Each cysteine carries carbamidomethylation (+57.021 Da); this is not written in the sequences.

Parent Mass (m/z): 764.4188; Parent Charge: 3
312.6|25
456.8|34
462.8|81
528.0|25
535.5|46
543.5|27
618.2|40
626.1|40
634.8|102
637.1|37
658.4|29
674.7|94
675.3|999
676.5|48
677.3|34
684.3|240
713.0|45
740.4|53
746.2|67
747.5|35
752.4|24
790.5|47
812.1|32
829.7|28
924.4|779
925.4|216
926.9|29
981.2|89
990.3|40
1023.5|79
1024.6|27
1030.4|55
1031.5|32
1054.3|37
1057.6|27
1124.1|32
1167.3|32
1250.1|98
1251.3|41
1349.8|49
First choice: VNVSELAVELLTVPEYLQFK
Estimated probability: 90%
Molecular formula: C107H171N23O32
Protein match: Sucrose synthase 1 (SUS1, P31924)
Residues: 105-124
Organism: Oryza sativa
Neutral mass: 2290.235 Da
Residues the ladder does not order: V1-V8, E9-L10, L11-T12, P14-K20
Peaks accounted for:
312.6|25 none
456.8|34 none
462.8|81 y7²⁺
528.0|25 b10²⁺
535.5|46 none
543.5|27 none
618.2|40 none
626.1|40 none
634.8|102 b12²⁺
637.1|37 none
658.4|29 none
674.7|94 none
675.3|999 b13-H2O²⁺
676.5|48 none
677.3|34 none
684.3|240 b13²⁺
713.0|45 none
740.4|53 y12²⁺
746.2|67 none
747.5|35 none
752.4|24 none
790.5|47 none
812.1|32 none
829.7|28 none
924.4|779 y7
925.4|216 y7 M+1
926.9|29 none
981.2|89 y17-H2O²⁺
990.3|40 none
1023.5|79 y8
1024.6|27 y8 M+1
1030.4|55 none
1031.5|32 none
1054.3|37 none
1057.6|27 none
1124.1|32 none
1167.3|32 none
1250.1|98 none
1251.3|41 none
1349.8|49 b13-H2O

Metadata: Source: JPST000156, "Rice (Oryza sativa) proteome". Origin (species): Oryza sativa. The sample: material: undifferentiated cultured cells; extract: tryptic digest; fraction: IEF fraction 1. Proteolysis was carried out with trypsin. The data come from LTQ Orbitrap. Fragment m/z values are accurate only to about 0.5.